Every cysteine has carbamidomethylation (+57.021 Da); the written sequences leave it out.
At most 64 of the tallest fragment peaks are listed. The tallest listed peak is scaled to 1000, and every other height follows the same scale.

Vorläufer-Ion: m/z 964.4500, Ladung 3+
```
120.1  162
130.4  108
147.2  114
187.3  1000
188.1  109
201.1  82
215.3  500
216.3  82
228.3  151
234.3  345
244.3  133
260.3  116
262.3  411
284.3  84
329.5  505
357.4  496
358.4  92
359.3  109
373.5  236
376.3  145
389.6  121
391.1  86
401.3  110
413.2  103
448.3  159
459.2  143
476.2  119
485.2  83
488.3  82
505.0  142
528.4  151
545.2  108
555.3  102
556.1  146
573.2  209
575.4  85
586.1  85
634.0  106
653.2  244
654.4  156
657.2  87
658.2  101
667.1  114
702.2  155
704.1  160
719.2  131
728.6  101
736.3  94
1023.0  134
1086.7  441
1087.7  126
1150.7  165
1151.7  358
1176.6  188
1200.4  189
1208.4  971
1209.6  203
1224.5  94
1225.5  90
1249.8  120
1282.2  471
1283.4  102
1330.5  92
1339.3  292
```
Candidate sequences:
  TLNFNEEGDAEEAM[+15.9949]VDNWRPAQPLK at M+1 (confidence 60%)
  TLNFN[+0.9840]EEGDAEEAM[+15.9949]VDNWRPAQPLK (confidence 10%)
  TLNFNEEGDAEEAM[+15.9949]VDN[+0.9840]WRPAQPLK (confidence 5%)
Identified fragments, taking the likeliest candidate: y_1 = 147.2, y_2 = 260.3, y_3 = 357.4, y_10 = 1224.5, y_12(2+) = 736.3, y_19(2+) = 1086.7, y_21(2+) = 1208.4, b_2 = 215.3, b_3 = 329.5, b_4 = 476.2, a_2 = 187.3, y_4 or y_12-H2O(3+) = 485.2, imm F = 120.1, y_3 13C = 358.4, y_10 13C = 1225.5

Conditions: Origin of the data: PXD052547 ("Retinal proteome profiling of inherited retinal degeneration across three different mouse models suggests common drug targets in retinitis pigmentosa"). The material is from Mus musculus. Sample details: material: retina; genotype: RhoP23H/WT heterozygous; health: retinitis pigmentosa model (autosomal dominant). Protease used: trypsin. Note that the data were acquired on Orbitrap Fusion Lumos with HCD fragmentation. Fragment tolerance: 0.5 m/z.